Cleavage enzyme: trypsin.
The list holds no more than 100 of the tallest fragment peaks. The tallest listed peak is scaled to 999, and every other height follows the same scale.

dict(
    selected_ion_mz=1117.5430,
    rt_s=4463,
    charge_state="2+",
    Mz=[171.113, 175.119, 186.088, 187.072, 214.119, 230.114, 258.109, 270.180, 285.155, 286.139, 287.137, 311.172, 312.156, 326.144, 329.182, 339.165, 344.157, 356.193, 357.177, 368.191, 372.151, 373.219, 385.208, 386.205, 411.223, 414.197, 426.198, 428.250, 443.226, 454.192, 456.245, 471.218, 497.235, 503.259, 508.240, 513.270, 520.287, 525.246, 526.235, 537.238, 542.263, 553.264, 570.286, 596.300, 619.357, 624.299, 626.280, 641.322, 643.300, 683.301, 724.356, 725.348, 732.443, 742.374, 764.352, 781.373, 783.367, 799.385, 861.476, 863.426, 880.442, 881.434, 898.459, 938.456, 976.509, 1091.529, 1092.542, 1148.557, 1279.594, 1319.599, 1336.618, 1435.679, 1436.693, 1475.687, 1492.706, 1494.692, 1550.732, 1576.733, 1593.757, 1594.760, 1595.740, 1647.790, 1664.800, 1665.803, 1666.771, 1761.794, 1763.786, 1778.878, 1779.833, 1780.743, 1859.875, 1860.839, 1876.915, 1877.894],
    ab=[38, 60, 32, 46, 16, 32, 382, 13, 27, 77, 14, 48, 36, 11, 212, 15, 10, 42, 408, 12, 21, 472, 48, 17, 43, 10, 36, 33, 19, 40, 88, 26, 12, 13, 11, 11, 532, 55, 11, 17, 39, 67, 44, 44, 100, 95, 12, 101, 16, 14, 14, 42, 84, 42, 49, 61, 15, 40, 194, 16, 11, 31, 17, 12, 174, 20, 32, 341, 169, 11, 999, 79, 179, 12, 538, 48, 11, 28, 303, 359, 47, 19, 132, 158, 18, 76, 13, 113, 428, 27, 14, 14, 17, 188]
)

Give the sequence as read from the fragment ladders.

Precursor (2+) at m/z 1117.5430: neutral mass 2233.071 Da.

The y ladder begins at 19.018 (water plus a proton) and is read from the C-terminus:
y1 175.119: +156.101 = R
y3 373.219: +198.100 = maybe P + T; order not shown
y4 520.287: +147.068 = F
y5 619.357: +99.070 = V
y6 732.443: +113.086 = L/I
y7 861.476: +129.033 = E
y8 976.509: +115.033 = D
y9 1091.529: +115.020 = D
y10 1148.557: +57.028 = G
y11 1279.594: +131.037 = M
y12 1336.618: +57.024 = G
y13 1435.679: +99.061 = V
y14 1492.706: +57.027 = G
y15 1593.757: +101.051 = T
y16 1664.800: +71.043 = A
y18 1877.894: +213.094 = maybe N + V; order not shown
Last y -> MH+ (whole peptide): 356.18 = a gap, left open

Take a proton (1.007) as the start and read the b series from the N-terminus:
b 187.072: +186.065 = maybe W, or A + D, or E + G; order not shown
b 258.109: +71.037 = A
b 357.177: +99.068 = V
b 456.245: +99.068 = V
b 570.286: +114.041 = N
b 641.322: +71.036 = A
b 742.374: +101.052 = T
b 799.385: +57.011 = G
b 898.459: +99.074 = V

These singly charged ions give only part of the sequence: <186.065>AVVNATGVGMGDDELVF<198.100>R. Read L as L or I.

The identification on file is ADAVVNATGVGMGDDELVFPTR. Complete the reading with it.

186.065 = AD (calculated 186.064)
198.100 = PT (calculated 198.100)
The whole peptide comes to 2233.068 Da, against 2233.071 measured.

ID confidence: firm
Assigned peaks: int AV = 171.113; y1 = 175.119; int NA = 186.088; b2 = 187.072; int VN = 214.119; a3 = 230.114; b3 = 258.109; int AVV = 270.180; int VNA = 285.155; int DAV = 286.139; int NAT = 287.137; a4 = 329.182; b4-H2O = 339.165; int NATG = 344.157; y3-NH3 = 356.193; b4 = 357.177; y3 = 373.219; int DAVV = 385.208; int VNAT = 386.205; a5 = 428.250; b5 = 456.245; y4-NH3 = 503.259; y4 = 520.287; b6-NH3 = 553.264; b6 = 570.286; y5 = 619.357; b7-NH3 = 624.299; b7 = 641.322; b8-H2O = 724.356; b8-NH3 = 725.348; y6 = 732.443; b8 = 742.374; b9-H2O = 781.373; b9 = 799.385; y7 = 861.476; b10-H2O = 880.442; b10-NH3 = 881.434; b10 = 898.459; b11-NH3 = 938.456; y8 = 976.509; y9 = 1091.529; y10 = 1148.557; y11 = 1279.594; y12-NH3 = 1319.599; y12 = 1336.618; y13 = 1435.679; y14-NH3 = 1475.687; y14 = 1492.706; y15-NH3 = 1576.733; y15 = 1593.757; y15 isotope = 1594.760; y16-NH3 = 1647.790; y16 = 1664.800; y16 isotope = 1665.803; y17-NH3 = 1761.794; y18-H2O = 1859.875; y18 = 1877.894